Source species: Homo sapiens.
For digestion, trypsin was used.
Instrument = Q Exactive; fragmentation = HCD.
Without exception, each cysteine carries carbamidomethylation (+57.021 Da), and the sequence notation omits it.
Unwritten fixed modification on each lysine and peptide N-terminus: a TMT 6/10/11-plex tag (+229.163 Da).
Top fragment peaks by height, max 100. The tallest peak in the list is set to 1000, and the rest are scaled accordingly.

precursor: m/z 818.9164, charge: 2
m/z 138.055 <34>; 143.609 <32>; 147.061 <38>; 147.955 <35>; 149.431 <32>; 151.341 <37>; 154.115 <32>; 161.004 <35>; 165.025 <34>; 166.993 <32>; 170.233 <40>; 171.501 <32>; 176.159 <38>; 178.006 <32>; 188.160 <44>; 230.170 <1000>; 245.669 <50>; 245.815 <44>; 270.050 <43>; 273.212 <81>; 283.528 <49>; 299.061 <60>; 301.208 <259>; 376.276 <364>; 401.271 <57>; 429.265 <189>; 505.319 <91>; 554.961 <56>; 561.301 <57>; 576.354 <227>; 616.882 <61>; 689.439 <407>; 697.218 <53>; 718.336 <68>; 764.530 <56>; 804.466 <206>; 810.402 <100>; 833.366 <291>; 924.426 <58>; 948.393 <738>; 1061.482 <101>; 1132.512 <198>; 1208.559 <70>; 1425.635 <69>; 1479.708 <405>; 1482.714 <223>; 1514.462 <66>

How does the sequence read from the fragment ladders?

The 2+ precursor at m/z 818.9164 corresponds to a neutral mass of 1635.818 Da.

The y ions, taken from the C-terminus, build up from water plus a proton (19.018):
y1 376.276: +357.258 = K(+229.16)
y2 505.319: +129.043 = E
y3 576.354: +71.035 = A
y4 689.439: +113.085 = L/I
y5 804.466: +115.027 = D
y(n) 1208.559: +404.093 = a gap, left open
Difference between MH+ and the last y ion: 428.27 = maybe A + Q, after taking off the terminal +229.16; order not shown

For the b series, read from the N-terminus and start from a proton (1.007):
b1 301.208: +300.201 = A with the terminal +229.16
b2 429.265: +128.057 = Q
b4 718.336: +289.071 = maybe C(+57.02) + E; order not shown
b5 833.366: +115.030 = D
b6 948.393: +115.027 = D
b7 1061.482: +113.089 = L/I
b8 1132.512: +71.030 = A
Taking water and the last b ion from MH+ leaves 486.30 = maybe E + K(+229.16); order not shown

Together the steps give AQ<gap 289.071>DDLAEK, with each open stretch written as its mass. L = Leu or Ile.

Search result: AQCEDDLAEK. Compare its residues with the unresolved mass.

289.071: C[Carbamidomethyl]E, 289.073 by calculation
Whole peptide: calculated 1635.818 Da, measured 1635.818.

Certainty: 0.99
Peaks accounted for: 376.28: y1; 505.32: y2; 576.35: y3; 689.44: y4; 804.47: y5; 1208.56: y8; 301.21: b1; 429.27: b2; 718.34: b4; 833.37: b5; 948.39: b6; 1061.48: b7; 1132.51: b8; 273.21: a1; 401.27: a2; 561.30: a3; 810.40: precursor-NH3 2+; 230.17: whole tag